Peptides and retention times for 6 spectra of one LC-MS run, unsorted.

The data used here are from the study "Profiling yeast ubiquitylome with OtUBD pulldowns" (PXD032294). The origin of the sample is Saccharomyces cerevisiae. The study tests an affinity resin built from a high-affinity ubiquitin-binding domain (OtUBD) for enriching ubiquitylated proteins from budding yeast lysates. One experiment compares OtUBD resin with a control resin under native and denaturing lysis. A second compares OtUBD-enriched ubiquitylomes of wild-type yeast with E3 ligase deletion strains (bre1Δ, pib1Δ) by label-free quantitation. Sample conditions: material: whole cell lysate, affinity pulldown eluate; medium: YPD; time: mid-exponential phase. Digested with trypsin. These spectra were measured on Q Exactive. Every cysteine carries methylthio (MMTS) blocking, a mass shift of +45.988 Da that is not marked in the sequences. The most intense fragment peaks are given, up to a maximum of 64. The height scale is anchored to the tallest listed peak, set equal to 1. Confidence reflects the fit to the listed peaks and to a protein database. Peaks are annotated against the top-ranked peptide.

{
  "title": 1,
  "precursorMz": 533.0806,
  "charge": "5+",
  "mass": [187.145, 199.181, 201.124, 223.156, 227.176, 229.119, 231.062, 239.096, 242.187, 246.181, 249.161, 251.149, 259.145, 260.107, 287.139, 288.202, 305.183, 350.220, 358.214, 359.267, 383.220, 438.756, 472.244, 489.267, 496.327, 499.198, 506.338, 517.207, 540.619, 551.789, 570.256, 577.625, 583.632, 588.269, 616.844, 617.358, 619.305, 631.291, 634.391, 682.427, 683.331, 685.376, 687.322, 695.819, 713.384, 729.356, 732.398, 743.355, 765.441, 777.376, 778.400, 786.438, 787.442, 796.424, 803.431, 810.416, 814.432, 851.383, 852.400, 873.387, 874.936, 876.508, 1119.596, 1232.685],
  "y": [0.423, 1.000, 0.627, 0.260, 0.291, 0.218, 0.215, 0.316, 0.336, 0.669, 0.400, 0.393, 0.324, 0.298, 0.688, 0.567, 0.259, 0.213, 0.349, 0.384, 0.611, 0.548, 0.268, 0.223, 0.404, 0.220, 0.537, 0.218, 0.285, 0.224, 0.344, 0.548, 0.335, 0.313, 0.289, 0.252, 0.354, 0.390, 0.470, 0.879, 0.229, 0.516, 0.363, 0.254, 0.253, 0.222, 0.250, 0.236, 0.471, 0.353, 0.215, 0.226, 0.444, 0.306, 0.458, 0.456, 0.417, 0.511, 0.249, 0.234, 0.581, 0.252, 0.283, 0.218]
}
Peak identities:
* 246.18 = y2+
* 359.27 = y3+
* 496.33 = y4+
* 682.43 = y6+
* 876.51 = y8+
* 438.76 = y8++
* 1119.60 = y10+
* 1232.69 = y11+
* 616.84 = y11++
* 685.38 = y12++
* 810.42 = y14++
* 540.62 = y14+++
* 874.94 = y15++
* 583.63 = y15+++
* 227.18 = b2+
* 713.38 = b6+
* 814.43 = b7+
* 551.79 = y10-NH3++
* 796.42 = b7-H2O+
* 199.18 = a2+
* 786.44 = a7+
* 350.22 = internal VHL
* 472.24 = internal LKDD
* 517.21 = internal ESYH
Candidate: ILKDDQTVESYHIQDGHSVHLVK [99%]
tR = 77.7 min

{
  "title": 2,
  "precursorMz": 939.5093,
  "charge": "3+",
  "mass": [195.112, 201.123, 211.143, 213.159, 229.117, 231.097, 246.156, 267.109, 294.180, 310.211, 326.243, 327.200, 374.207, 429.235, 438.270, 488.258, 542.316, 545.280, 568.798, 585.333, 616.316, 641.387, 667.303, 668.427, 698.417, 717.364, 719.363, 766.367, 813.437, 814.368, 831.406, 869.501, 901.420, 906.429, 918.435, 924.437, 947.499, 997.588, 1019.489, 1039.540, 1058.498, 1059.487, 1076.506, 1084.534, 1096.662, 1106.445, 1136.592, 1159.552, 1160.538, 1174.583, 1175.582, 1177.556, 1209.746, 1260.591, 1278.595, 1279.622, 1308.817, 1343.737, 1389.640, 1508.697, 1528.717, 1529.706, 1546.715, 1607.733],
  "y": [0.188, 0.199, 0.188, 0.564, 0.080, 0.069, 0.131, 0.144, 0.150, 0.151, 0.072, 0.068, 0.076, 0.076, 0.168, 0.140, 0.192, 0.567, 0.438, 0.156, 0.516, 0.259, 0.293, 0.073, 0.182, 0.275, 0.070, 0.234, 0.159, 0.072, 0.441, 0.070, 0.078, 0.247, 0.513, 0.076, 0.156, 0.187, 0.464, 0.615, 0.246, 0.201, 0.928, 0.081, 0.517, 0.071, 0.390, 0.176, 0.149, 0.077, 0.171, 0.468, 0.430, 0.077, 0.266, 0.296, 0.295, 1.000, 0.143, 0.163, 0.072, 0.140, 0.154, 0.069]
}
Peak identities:
* 246.16 = y2+
* 488.26 = y5+
* 545.28 = y6+
* 616.32 = y7+
* 717.36 = y8+
* 831.41 = y9+
* 918.44 = y10+
* 1019.49 = y11+
* 1076.51 = y12+
* 1177.56 = y13+
* 1278.60 = y14+
* 1508.70 = y16+
* 213.16 = b2+
* 326.24 = b3+
* 542.32 = b5+
* 641.39 = b6+
* 869.50 = b8+
* 997.59 = b9+
* 1096.66 = b10+
* 1209.75 = b11+
* 1308.82 = b12+
* 814.37 = y9-NH3+
* 901.42 = y10-NH3+
* 1058.50 = y12-H2O+
* 1059.49 = y12-NH3+
* 1159.55 = y13-H2O+
* 1160.54 = y13-NH3+
* 1260.59 = y14-H2O+
* 1389.64 = y15-H2O+
* 201.12 = internal LS
* 229.12 = internal EV
* 231.10 = internal TE
* 429.24 = internal LSEV
Candidate: VLLSEVIDKVIVTETTGTSNTAGGNAAR [99%]
tR = 158.7 min

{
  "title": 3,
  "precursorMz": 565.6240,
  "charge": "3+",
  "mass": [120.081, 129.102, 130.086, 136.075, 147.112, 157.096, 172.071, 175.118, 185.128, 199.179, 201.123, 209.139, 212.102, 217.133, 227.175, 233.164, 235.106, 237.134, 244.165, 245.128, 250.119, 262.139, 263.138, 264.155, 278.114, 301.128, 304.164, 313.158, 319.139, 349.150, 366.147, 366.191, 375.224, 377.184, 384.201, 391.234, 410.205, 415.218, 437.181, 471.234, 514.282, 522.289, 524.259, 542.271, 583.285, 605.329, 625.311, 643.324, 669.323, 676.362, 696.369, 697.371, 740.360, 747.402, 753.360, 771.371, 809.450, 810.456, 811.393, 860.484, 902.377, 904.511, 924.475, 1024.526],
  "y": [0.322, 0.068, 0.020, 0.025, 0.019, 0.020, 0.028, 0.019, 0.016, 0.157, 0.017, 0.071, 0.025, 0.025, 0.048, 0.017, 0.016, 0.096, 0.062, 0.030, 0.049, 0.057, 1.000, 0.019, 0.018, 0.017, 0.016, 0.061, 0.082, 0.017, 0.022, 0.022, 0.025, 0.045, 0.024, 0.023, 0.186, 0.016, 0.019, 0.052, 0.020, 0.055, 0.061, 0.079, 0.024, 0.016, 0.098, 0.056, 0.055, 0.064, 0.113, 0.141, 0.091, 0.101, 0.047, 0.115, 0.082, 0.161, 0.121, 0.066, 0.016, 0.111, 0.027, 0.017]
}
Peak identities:
* 147.11 = y1+
* 262.14 = y2+
* 375.22 = y3+
* 522.29 = y4+
* 669.32 = y5+
* 740.36 = y6+
* 811.39 = y7+
* 924.48 = y8+
* 237.13 = b2+
* 384.20 = b3+
* 471.23 = b4+
* 542.27 = b5+
* 643.32 = b6+
* 771.37 = b7+
* 129.10 = y1-H2O+
* 130.09 = y1-NH3+
* 605.33 = y5-CH4SO+
* 676.36 = y6-CH4SO+
* 747.40 = y7-CH4SO+
* 860.48 = y8-CH4SO+
* 366.19 = b3-H2O+
* 524.26 = b5-H2O+
* 625.31 = b6-H2O+
* 313.16 = b6-H2O++
* 753.36 = b7-H2O+
* 377.18 = b7-H2O++
* 209.14 = a2+
* 366.15 = internal AM(+15.99)F
* 437.18 = internal AAM(+15.99)F
* 120.08 = imm(F)
Candidate: HVFSATQLAAM(+15.99)FIDK [99%]
tR = 141.2 min

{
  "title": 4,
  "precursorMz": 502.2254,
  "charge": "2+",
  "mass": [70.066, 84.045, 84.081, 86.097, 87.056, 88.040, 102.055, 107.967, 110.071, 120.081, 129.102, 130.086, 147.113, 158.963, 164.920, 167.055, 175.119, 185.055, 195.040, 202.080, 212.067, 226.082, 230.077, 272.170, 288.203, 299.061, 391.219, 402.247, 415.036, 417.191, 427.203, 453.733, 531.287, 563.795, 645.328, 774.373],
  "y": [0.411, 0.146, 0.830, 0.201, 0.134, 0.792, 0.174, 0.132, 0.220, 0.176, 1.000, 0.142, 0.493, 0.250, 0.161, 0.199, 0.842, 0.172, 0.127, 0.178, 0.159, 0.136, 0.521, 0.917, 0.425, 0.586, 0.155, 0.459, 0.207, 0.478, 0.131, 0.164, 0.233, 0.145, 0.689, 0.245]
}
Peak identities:
* 175.12 = y1+
* 288.20 = y2+
* 402.25 = y3+
* 531.29 = y4+
* 645.33 = y5+
* 774.37 = y6+
* 230.08 = b2+
* 212.07 = b2-H2O+
* 88.04 = a1+
* 202.08 = a2+
* 84.05 = imm(E-H2O)
* 86.10 = imm(L/I)
* 87.06 = imm(N)
* 102.06 = imm(E)
Candidate: DNENENLR [99%]
tR = 27.2 min

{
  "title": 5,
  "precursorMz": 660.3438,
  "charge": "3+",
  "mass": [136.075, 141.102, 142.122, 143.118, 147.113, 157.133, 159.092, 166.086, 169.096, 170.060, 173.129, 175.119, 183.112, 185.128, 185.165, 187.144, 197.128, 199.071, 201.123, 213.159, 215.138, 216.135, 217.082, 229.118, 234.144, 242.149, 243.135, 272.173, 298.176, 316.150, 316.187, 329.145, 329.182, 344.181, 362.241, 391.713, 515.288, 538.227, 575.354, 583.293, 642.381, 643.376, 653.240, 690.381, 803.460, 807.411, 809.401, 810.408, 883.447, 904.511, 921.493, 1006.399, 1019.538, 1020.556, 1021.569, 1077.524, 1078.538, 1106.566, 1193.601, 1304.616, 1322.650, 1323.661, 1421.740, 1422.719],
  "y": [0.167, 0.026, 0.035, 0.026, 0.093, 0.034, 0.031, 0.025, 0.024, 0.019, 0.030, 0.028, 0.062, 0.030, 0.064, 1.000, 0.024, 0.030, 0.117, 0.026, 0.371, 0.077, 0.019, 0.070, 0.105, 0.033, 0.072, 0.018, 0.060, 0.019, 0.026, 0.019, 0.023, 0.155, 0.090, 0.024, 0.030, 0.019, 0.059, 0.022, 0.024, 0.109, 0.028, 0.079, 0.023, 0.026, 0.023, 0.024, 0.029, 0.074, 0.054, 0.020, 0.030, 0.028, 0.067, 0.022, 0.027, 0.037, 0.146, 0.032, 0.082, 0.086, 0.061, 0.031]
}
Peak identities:
* 147.11 = y1+
* 234.14 = y2+
* 362.24 = y3+
* 575.35 = y5+
* 690.38 = y6+
* 803.46 = y7+
* 904.51 = y8+
* 1019.54 = y9+
* 1106.57 = y10+
* 1193.60 = y11+
* 1322.65 = y12+
* 1421.74 = y13+
* 215.14 = b2+
* 316.19 = b3+
* 216.14 = y2-H2O+
* 1304.62 = y12-H2O+
* 197.13 = b2-H2O+
* 298.18 = b3-H2O+
* 187.14 = a2+
* 199.07 = internal ES-H2O
* 201.12 = internal EV-CO
* 217.08 = internal ES
* 229.12 = internal EV
* 243.14 = internal LE
* 316.15 = internal VES
* 329.15 = internal DNV
* 344.18 = internal TLE
* 1323.66 = y12+ isotope
Candidate: TITLEVESSDTIDNVKSK [99%]
tR = 99.5 min

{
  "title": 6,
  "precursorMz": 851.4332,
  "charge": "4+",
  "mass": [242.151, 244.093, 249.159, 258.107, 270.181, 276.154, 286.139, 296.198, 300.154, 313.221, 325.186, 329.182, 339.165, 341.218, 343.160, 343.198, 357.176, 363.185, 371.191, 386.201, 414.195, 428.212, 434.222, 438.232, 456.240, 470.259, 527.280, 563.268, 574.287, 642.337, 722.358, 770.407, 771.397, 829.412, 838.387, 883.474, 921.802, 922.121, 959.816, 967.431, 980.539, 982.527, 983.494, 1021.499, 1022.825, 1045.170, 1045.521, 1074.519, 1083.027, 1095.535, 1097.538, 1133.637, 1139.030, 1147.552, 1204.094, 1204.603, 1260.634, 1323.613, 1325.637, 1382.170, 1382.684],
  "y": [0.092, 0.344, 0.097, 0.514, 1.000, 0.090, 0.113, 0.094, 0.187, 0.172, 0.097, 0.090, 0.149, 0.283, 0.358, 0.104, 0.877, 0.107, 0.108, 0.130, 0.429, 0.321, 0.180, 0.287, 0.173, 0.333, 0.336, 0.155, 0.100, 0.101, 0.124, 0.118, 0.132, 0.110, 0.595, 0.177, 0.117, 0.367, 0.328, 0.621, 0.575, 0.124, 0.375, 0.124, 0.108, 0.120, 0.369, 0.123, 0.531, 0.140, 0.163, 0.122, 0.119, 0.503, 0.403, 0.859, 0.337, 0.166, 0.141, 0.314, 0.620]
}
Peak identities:
* 276.15 = y2+
* 363.19 = y3+
* 434.22 = y4+
* 563.27 = y5+
* 838.39 = y7+
* 967.43 = y8+
* 1095.54 = y9+
* 1323.61 = y11+
* 1083.03 = y18++
* 722.36 = y18+++
* 1147.55 = y19++
* 1204.09 = y20++
* 1260.63 = y21++
* 1382.17 = y23++
* 921.80 = y23+++
* 1021.50 = y26+++
* 1045.17 = y27+++
* 270.18 = b3+
* 341.22 = b4+
* 456.24 = b5+
* 527.28 = b6+
* 1074.52 = y18-NH3++
* 1139.03 = y19-NH3++
* 438.23 = b5-H2O+
* 313.22 = a4+
* 244.09 = internal NE
* 258.11 = internal QE
* 286.14 = internal VAD
* 300.15 = internal DAI
* 339.17 = internal INE-H2O
* 343.16 = internal GVAD
* 357.18 = internal INE
* 371.19 = internal ADAI
* 414.20 = internal DAIN
* 428.21 = internal AINE
* 470.26 = internal INEL
* 1204.60 = y20++ isotope
Candidate: IGVADAINELLEPIRQEFANNKEFQEASEK [99%]
tR = 170.1 min